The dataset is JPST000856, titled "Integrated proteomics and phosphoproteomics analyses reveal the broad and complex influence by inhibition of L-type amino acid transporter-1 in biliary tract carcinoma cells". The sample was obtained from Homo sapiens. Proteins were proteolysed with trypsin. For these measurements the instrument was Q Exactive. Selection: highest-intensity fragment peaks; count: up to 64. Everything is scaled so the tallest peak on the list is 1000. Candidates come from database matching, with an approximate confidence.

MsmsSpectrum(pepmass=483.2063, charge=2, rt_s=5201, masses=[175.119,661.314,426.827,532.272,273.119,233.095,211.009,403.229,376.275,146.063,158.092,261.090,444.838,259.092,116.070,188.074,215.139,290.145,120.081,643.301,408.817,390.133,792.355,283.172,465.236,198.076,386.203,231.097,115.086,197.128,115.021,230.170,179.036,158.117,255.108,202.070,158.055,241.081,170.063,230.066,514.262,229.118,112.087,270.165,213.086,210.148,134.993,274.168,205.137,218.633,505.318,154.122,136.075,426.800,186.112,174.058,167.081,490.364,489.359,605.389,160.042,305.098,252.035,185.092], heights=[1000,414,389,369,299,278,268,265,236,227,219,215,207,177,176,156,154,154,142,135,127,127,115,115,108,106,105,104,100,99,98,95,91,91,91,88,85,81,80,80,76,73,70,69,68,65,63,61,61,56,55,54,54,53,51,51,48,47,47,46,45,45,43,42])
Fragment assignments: immonium R-NH3 at 112.087, a1 at 146.063, y1-NH3 at 158.092, b1 at 174.058, y1 at 175.119, y2-NH3 at 273.119, y2 at 290.145, b2 at 305.098, y3-NH3 at 386.203, MEE internal at 390.133, y3 at 403.229, y4-H2O at 514.262, y4 at 532.272, y5-H2O at 643.301, y5 at 661.314, y6 at 792.355
Assignment: [Acetyl]-MMEEIDR
Probability: 99%
Monoisotopic mass: 964.3994 Da; Precursor mass error: -1.4 ppm; Explained intensity: 42%; From protein: Protein FAM219A (FAM219A, Q8IW50); Precursor neutral mass: 964.398 Da; Order not fixed by the main ion series: none